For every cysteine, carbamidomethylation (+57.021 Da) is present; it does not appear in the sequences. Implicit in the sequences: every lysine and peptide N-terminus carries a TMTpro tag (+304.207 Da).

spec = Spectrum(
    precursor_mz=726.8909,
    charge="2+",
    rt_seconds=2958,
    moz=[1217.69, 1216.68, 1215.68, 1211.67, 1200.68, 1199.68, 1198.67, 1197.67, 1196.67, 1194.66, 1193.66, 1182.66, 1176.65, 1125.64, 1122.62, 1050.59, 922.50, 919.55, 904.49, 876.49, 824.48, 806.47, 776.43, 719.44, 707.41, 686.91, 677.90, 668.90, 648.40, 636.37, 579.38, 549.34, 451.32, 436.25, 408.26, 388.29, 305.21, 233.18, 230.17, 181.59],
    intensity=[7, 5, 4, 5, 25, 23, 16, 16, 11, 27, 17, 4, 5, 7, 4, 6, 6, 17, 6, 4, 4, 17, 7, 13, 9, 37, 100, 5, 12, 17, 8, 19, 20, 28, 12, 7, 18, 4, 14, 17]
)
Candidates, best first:
1) MLSAS[Phospho]QK (99%)
PTMs: phosphorylation on S5
Error: -2.2 ppm
Cleavages seen: 6 of 6
From protein: Cytochrome c oxidase subunit 4 isoform 1, mitochondrial (Cox4i1, P19783)
Species: Mus musculus
Termini: one end was not made by the enzyme
Order not shown by the fragments: none
Ion assignments: 451.32 = y1, 579.38 = y2, 436.25 = b1, 549.34 = b2, 636.37 = b3, 707.41 = b4, 648.40 = y3-H3PO4, 719.44 = y4-H3PO4, 806.47 = y5-H3PO4, 919.55 = y6-H3PO4, 776.43 = b5-H3PO4, 904.49 = b6-H3PO4, 408.26 = a1, 677.90 = precursor-H3PO4^2, 305.21 = intact tag

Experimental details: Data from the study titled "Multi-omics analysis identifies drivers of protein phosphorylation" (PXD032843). The biological source of the sample is Mus musculus. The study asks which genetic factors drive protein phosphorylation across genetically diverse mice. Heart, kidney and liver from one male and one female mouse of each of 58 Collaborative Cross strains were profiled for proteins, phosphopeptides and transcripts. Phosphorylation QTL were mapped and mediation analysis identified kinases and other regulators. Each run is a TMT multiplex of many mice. Recorded for this sample: strain: Collaborative Cross strains (mixed in multiplex); material: heart; treatment: fasted 6 hours; extract: Fe-NTA phosphopeptide enrichment; multiplexed samples: male and female mice of 58 Collaborative Cross strains plus pooled reference. The protease here was trypsin. Peptide fragmentation: HCD.